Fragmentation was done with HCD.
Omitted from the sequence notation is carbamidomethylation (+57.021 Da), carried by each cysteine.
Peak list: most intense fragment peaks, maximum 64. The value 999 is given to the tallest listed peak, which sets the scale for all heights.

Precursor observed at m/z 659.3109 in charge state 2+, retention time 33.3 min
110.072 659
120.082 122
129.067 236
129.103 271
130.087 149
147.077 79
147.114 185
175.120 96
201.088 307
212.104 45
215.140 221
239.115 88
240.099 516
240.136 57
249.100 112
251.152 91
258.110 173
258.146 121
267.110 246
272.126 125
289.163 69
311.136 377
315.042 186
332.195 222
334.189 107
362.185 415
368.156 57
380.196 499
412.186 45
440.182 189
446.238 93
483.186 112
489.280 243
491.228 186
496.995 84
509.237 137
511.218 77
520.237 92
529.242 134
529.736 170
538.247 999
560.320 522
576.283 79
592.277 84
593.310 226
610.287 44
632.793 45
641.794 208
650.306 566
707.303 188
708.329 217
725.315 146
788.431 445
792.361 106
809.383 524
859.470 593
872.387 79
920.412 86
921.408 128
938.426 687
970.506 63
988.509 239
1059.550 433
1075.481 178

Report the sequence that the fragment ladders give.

The neutral mass is 1316.607 Da for the 2+ precursor at m/z 659.3109.

Take water plus a proton (19.018) as the start and read the y series from the C-terminus:
y1 147.114: +128.096 = K
y3 332.195: +185.081 = a mass that would fit A + N, or G + Q
y4 446.238: +114.043 = N
y5 593.310: +147.072 = F
y6 708.329: +115.019 = D
y7 809.383: +101.054 = T
y8 938.426: +129.043 = E
y9 1075.481: +137.055 = H
Going from the last y ion to the whole peptide (MH+): 242.13 = a mass that would fit E + L/I, or K + N

The b ions, taken from the N-terminus, build up from a proton (1.007):
b(n) 380.196: +379.189 = an unresolved gap
b(n) 509.237: +129.041 = E
b(n) 610.287: +101.050 = T
b(n) 725.315: +115.028 = D
b(n) 872.387: +147.072 = F

Combined: [242.13]HETDFN[185.081]K. These steps give only the mass of each gap.

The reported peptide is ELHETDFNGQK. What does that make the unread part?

- EL: calculated 242.127, observed 242.13
- GQ: calculated 185.080, observed 185.081
Whole peptide: calculated 1316.600 Da, measured 1316.607.

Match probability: 0.99
Explained peaks: imm(H) = 110.072, imm(F) = 120.082, y1-H2O = 129.103, y1-NH3 = 130.087, y1 = 147.114, a2 = 215.140, internal HE-CO = 239.115, internal HE-H2O = 249.100, internal LH = 251.152, y2-NH3 = 258.146, internal HE = 267.110, y3 = 332.195, b3-H2O = 362.185, internal HET = 368.156, b3 = 380.196, y4 = 446.238, internal HETD = 483.186, b4-H2O = 491.228, b4 = 509.237, y9-H2O 2+ = 529.242, y9-NH3 2+ = 529.736, y9 2+ = 538.247, y5-NH3 = 576.283, b5-H2O = 592.277, y5 = 593.310, b5 = 610.287, parent-H2O 2+ = 650.306, b6-H2O = 707.303, y6 = 708.329, b6 = 725.315, y7-NH3 = 792.361, y7 = 809.383, b7 = 872.387, y8-H2O = 920.412, y8-NH3 = 921.408, y8 = 938.426, y9 = 1075.481